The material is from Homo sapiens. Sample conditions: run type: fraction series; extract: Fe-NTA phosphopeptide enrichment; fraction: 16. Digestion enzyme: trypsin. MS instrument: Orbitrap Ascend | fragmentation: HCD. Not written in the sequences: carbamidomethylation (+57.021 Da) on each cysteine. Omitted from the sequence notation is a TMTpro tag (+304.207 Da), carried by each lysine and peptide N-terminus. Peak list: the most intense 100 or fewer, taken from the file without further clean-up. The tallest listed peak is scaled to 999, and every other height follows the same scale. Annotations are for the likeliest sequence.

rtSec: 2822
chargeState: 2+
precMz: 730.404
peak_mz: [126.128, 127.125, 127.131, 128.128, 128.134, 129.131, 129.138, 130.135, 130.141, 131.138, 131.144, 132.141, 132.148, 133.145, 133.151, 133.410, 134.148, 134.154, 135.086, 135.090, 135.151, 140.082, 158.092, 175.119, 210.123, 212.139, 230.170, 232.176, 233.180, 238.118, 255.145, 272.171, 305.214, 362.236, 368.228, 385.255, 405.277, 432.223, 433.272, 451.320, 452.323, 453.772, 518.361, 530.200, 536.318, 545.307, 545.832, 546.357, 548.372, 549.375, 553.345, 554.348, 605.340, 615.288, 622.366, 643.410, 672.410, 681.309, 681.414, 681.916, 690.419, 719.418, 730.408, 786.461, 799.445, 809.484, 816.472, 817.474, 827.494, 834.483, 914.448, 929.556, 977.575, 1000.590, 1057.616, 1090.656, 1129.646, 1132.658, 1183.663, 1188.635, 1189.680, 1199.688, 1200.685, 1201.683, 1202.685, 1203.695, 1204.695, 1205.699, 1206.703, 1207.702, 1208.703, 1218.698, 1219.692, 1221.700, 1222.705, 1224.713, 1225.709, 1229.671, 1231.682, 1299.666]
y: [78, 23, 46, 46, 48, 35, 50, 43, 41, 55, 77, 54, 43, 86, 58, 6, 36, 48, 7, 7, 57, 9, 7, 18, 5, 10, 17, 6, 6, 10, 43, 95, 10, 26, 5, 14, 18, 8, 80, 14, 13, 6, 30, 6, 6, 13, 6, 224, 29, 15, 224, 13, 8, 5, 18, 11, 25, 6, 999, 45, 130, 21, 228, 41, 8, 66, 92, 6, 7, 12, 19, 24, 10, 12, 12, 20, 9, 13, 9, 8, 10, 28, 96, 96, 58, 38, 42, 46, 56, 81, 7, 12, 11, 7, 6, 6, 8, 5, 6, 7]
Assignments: 175.12 y1, 272.17 y2, 385.26 y3, 553.35 y5, 914.45 y8, 362.24 b1, 433.27 b2, 546.36 b3, 643.41 b4, 1188.64 b9, 158.09 y1-NH3, 255.15 y2-NH3, 368.23 y3-NH3, 536.32 y5-NH3, 622.37 y6-H3PO4, 719.42 y7-H3PO4, 816.47 y8-H3PO4, 929.56 y9-H3PO4, 1000.59 y10-H3PO4, 809.48 b6-H3PO4, 977.58 b8-H3PO4, 1090.66 b9-H3PO4, 405.28 a2, 518.36 a3, 681.41 p-H3PO4^2, 530.20 internal PPS[+79.9663]PA, 305.21 whole tag, 126.13 reporter ion, 127.13 reporter ion, 127.13 reporter ion, 128.13 reporter ion, 128.13 reporter ion, 129.13 reporter ion, 129.14 reporter ion, 130.14 reporter ion, 130.14 reporter ion, 131.14 reporter ion, 131.14 reporter ion, 132.14 reporter ion, 132.15 reporter ion, 133.15 reporter ion, 133.15 reporter ion, 134.15 reporter ion, 134.15 reporter ion, 135.15 reporter ion, 554.35 y5+i, 681.92 p-H3PO4^2+i, 817.47 y8-H3PO4+i
Plausible peptides: {"GALPPS[+79.9663]PALPR": "high"}
Chemical formula: C57[13C]7H108N15[15N]2O19P
Matched intensity: 70%
Cleavages seen: 8 of 10
Species: Homo sapiens
Measured neutral mass: 1458.793 Da
Stretches of unproven order: P5-S6, P7-A8